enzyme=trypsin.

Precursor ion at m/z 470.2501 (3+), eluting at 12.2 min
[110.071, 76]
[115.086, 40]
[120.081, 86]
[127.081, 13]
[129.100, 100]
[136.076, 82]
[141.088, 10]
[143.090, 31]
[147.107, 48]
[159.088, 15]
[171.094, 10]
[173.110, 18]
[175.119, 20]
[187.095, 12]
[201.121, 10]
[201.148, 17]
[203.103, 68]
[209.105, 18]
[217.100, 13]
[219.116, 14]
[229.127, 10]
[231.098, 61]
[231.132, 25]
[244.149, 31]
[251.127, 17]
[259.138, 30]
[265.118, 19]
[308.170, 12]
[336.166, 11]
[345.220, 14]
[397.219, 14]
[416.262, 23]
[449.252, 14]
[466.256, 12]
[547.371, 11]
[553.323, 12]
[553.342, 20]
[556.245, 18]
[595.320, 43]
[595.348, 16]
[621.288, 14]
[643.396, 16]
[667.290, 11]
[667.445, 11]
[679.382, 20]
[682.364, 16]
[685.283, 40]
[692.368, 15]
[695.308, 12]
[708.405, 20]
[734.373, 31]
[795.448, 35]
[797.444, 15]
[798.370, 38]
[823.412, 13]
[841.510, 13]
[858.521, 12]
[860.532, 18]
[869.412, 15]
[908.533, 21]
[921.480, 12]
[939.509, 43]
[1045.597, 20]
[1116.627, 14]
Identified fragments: {"imm(H)": 110.071, "imm(Y)": 136.076, "y1": 175.119, "a2": 265.118, "y4": 416.262, "y5": 553.323, "y6": 682.364, "y7": 795.448, "y8": 908.533, "y9": 1045.597, "y10": 1116.627}
Likeliest peptide: YEAHILEHAGIR, probability 0.99
Mods: none | Formula: C63H97N19O18 | Mass error: +1.8 ppm | Share of listed intensity explained: 21% | Observed mass: 1407.728 Da | Residues whose order the peaks leave open: Y1-E2, A9-I11
Likely interfering peptide: AALEM(ox)FDK [z=2] - y4 556.245, y5 685.283, y6 798.370, y7 869.412